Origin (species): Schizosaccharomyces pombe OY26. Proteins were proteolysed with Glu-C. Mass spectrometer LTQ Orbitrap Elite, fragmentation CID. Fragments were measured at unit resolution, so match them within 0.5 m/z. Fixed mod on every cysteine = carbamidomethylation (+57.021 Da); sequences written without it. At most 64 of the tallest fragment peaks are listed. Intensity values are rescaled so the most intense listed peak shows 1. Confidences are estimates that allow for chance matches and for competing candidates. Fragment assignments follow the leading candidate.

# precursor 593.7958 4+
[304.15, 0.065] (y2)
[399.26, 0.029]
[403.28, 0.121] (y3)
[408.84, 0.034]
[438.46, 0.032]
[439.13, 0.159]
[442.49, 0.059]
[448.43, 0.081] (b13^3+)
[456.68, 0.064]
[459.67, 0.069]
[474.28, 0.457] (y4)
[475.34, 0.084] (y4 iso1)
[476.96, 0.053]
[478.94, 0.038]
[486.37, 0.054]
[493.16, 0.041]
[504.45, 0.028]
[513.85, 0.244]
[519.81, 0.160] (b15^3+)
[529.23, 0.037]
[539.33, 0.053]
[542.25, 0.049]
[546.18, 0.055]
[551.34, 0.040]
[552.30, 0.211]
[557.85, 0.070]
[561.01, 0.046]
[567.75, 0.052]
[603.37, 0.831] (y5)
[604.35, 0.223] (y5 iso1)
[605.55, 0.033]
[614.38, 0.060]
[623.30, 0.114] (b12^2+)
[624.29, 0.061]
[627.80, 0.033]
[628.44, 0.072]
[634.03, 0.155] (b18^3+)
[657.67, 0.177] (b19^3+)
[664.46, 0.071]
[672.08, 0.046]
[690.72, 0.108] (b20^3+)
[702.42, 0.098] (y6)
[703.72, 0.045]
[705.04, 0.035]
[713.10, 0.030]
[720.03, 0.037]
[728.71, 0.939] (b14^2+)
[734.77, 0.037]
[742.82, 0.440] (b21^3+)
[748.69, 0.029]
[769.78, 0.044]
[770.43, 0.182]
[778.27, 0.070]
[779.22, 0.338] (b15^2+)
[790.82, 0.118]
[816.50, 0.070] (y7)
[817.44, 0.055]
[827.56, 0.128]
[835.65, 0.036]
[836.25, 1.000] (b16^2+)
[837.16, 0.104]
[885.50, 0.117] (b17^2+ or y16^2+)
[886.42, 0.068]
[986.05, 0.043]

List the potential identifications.
ANAADCKARAESPITNVEAVRE - very high

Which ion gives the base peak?
m/z 836.25 is b16^2+: the first 16 residues (ANAADCKARAESPITN), charge 2+.

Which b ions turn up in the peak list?
b12, b13, b14, b15, b16, b18, b19, b20 and b21.